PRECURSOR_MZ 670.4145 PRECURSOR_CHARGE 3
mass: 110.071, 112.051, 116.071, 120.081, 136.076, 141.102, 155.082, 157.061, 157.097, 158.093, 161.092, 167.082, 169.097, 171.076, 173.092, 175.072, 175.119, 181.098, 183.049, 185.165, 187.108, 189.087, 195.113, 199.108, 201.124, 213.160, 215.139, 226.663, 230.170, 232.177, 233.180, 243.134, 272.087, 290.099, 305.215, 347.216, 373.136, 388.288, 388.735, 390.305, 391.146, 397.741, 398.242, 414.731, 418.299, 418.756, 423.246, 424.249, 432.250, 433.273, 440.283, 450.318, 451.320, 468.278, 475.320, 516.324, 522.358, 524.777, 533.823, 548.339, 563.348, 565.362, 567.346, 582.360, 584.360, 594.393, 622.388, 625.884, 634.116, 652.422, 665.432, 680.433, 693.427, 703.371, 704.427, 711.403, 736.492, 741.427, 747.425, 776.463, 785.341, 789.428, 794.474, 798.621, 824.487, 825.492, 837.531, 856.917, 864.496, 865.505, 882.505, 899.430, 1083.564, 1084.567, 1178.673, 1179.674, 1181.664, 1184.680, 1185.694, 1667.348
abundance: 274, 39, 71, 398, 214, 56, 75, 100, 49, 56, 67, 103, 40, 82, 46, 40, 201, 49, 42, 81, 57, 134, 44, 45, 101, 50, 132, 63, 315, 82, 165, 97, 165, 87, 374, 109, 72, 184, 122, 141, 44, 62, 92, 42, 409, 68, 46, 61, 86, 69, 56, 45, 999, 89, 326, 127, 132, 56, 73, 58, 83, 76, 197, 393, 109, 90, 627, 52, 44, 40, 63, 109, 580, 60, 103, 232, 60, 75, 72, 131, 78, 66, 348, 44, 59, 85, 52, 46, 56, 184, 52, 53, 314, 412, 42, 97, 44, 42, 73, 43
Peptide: [TMTpro]-YVINAIPPTLTAK[TMTpro]
ID confidence: 0.99
Modified residues: a TMTpro tag on the N-terminus and a TMTpro tag on K13; Molecular formula: C82[13C]14H159N17[15N]4O24; Calculated mass: 2008.2218 Da; Source protein: Amine oxidase [flavin-containing] A (MAOA, P21397); Protein positions: 268-280; Organism: Homo sapiens; Observed mass: 2008.222 Da; Order taken from the database: L10-T11
Fragment annotation: 136.08 = immonium Y | 305.22 = intact tag | 398.24 = internal-VINA | 440.28 = a1 | 451.32 = y1 | 468.28 = b1 | 516.32 = y7++ | 522.36 = y2 | 567.35 = b2 | 680.43 = b3 | 736.49 = y4 | 776.46 = b4-H2O | 794.47 = b4 | 837.53 = y5 | 865.51 = b5

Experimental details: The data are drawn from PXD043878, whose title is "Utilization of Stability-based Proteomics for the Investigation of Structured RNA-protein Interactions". The specimen is from Homo sapiens. Experimental condition: strain: LNCaP; material: nuclear lysate. Proteolytic enzyme: trypsin. Note that the data were acquired on Orbitrap Exploris 480 with HCD fragmentation.